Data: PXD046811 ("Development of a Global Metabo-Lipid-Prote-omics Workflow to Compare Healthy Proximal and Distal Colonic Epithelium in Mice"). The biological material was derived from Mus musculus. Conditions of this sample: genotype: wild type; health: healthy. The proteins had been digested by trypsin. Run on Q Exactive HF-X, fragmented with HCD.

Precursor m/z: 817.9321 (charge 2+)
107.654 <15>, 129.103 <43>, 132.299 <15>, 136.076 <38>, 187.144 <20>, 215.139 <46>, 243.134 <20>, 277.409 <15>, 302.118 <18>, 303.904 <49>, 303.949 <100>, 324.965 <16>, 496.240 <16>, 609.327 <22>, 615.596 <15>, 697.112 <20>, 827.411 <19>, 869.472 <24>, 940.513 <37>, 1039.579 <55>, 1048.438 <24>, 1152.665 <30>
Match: MSTYLVAFIISDFK
Assignment confidence: 90%
Modifications: none
Theoretical neutral mass: 1633.8426 Da
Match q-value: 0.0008
Order not fixed by the main ion series: M1-Y4, F8-I9, S11-K14
Assigned peaks:
129.103 y1-H2O
136.076 imm. Y
302.118 b3-H2O
496.240 y4
609.327 y5
869.472 y7
940.513 y8
1039.579 y9
1152.665 y10